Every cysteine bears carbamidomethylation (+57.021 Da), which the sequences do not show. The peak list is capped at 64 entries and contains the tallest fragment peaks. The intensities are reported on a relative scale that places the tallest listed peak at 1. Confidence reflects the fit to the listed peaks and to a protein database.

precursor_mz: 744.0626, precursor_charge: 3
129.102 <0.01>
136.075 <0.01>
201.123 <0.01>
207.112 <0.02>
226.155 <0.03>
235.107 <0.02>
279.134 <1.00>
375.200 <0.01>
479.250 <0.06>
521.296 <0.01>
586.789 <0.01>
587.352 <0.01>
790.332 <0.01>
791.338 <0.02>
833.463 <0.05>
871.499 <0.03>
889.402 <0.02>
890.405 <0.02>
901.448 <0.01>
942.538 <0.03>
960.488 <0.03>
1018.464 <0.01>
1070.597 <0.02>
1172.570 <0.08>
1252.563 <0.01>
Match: RPPPGLTNPKPSSPWSSTAPR
Confidence: 60%
Other contenders: none close
Fragment ions:
129.102 <0.01> <unknown>
136.075 <0.01> <unknown>
201.123 <0.01> <unknown>
207.112 <0.02> <unknown>
226.155 <0.03> <unknown>
235.107 <0.02> <unknown>
279.134 <1.00> <unknown>
375.200 <0.01> <unknown>
479.250 <0.06> <unknown>
521.296 <0.01> <b10-NH3(2+)>
586.789 <0.01> <y11(2+)>
587.352 <0.01> <unknown>
790.332 <0.01> <unknown>
791.338 <0.02> <unknown>
833.463 <0.05> <b8>
871.499 <0.03> <unknown>
889.402 <0.02> <unknown>
890.405 <0.02> <unknown>
901.448 <0.01> <y8>
942.538 <0.03> <unknown>
960.488 <0.03> <unknown>
1018.464 <0.01> <unknown>
1070.597 <0.02> <unknown>
1172.570 <0.08> <y11>
1252.563 <0.01> <unknown>

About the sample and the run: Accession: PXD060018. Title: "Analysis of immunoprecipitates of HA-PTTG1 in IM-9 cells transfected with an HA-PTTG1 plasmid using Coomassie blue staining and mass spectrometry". The sample material stems from Homo sapiens. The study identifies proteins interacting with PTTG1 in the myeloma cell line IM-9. Experimental condition: strain: IM-9; material: cells; genotype: overexpression of HA-PTTG1; treatment: anti-HA immunoprecipitation (bait HA-PTTG1); extract: anti-HA agarose immunoprecipitate, SDS-PAGE gel bands. Proteolysis was carried out with trypsin. The measurements used LTQ Orbitrap as the mass spectrometer and HCD for fragmentation.